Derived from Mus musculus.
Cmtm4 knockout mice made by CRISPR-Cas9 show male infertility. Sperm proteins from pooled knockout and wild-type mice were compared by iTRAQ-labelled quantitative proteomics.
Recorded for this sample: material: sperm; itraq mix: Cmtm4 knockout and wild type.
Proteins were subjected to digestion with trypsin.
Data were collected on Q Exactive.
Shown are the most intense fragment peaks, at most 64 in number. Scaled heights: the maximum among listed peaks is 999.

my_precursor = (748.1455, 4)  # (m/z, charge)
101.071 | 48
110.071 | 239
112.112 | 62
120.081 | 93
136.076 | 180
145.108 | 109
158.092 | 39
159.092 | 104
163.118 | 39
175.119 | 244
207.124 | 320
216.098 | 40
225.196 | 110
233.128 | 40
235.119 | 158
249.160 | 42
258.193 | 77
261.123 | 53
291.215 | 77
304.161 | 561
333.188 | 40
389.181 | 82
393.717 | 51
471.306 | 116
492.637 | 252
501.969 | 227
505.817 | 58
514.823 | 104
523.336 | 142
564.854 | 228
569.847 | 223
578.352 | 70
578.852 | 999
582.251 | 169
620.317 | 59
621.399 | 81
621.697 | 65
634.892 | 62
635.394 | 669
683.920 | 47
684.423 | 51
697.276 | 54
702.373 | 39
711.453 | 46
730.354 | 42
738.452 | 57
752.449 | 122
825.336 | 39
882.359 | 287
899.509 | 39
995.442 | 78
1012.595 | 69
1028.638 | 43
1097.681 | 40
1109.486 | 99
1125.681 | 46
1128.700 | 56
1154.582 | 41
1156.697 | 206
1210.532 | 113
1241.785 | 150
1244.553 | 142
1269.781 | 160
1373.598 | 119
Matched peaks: 578.852 -> b9^2 | 635.394 -> b10^2 | 304.161 -> y2 | 207.124 -> internal PH-28 | 882.359 -> y7 | 175.119 -> y1 | 110.071 -> H immonium | 501.969 -> b12^3 | 569.847 -> b9-18^2 | 1156.697 -> b9 | 136.076 -> Y immonium | 582.251 -> y4 | 1269.781 -> b10 | 235.119 -> internal PH | 1241.785 -> a10 | 752.449 -> b12^2 | 1373.598 -> y11 | 471.306 -> b7^2 | 1210.532 -> y10 | 145.108 -> intact tag | 514.823 -> b8^2 | 1109.486 -> y9 | 120.081 -> F immonium | 995.442 -> y8 | 258.193 -> b1 | 505.817 -> b8-18^2 | 1128.700 -> a9 | 697.276 -> y5 | 684.423 -> b11^2+i | 101.071 -> Q immonium | 683.920 -> b11^2 | 1028.638 -> b8 | 216.098 -> internal SQ | 825.336 -> y6 | 158.092 -> y1-17
Match: (itraq4)-ILFRPVASQLPHIYTNIGQDYDER (prob. 99%)
Mods: an iTRAQ 4-plex tag on the N-terminus
Chemical formula: C133[13C]3H209N36[15N]O39
Theoretical neutral mass: 2988.5579 Da
Mass error: -1.7 ppm
Explained intensity: 74%
Backbone bonds with an ion: 17 of 23
Observed mass: 2988.553 Da
Order not shown by the fragments: L2-A7, Y21-D22